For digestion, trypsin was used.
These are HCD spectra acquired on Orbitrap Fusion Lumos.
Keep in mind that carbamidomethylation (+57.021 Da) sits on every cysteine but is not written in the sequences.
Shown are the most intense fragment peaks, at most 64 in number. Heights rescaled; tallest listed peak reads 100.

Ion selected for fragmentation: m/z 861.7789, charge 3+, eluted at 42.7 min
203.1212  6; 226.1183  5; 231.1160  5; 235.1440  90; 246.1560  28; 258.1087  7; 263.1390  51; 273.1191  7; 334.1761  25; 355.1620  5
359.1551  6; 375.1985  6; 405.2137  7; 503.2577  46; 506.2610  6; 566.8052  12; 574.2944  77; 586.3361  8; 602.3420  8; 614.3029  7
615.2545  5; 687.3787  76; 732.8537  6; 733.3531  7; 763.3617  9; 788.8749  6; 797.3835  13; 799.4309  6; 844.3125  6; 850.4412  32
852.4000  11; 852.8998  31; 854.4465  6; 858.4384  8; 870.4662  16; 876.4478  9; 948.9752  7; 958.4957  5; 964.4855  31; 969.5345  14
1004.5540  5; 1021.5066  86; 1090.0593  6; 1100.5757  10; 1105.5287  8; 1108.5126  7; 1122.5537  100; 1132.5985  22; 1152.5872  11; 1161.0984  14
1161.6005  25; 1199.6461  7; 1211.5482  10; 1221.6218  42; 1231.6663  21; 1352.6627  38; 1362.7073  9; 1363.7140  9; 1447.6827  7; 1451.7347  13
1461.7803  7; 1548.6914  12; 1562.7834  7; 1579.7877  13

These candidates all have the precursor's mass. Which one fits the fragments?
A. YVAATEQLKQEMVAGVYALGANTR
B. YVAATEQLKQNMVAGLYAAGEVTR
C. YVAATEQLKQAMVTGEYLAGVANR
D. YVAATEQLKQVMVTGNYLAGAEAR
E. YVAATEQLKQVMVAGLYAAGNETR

Answer: D (YVAATEQLKQVMVTGNYLAGAEAR). In terms of matched b and y ions, the counts are 15 for A, 14 for B, 14 for C, 28 for D and 20 for E.

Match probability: 0.99
Labelled peaks: {"internal VM-CO": 203.1212, "internal VM": 231.1160, "a2": 235.1440, "y2": 246.1560, "internal EQ": 258.1087, "b2": 263.1390, "internal TGN": 273.1191, "b3": 334.1761, "internal TEQ": 359.1551, "y3": 375.1985, "b4": 405.2137, "y5": 503.2577, "b5": 506.2610, "b10^2": 566.8052, "y6": 574.2944, "y7": 687.3787, "b7": 763.3617, "y8": 850.4412, "y16^2": 854.4465, "b8-H2O": 858.4384, "b8": 876.4478, "b17^2": 948.9752, "y9": 964.4855, "y10": 1021.5066, "y20^2": 1090.0593, "y11-NH3": 1105.5287, "y11": 1122.5537, "b10": 1132.5985, "y22-NH3^2": 1152.5872, "y22^2": 1161.0984, "y22^2 13C": 1161.6005, "y12": 1221.6218, "b11": 1231.6663, "y13": 1352.6627, "b12": 1362.7073, "b12 13C": 1363.7140, "y14": 1451.7347, "b13": 1461.7803, "y15": 1579.7877}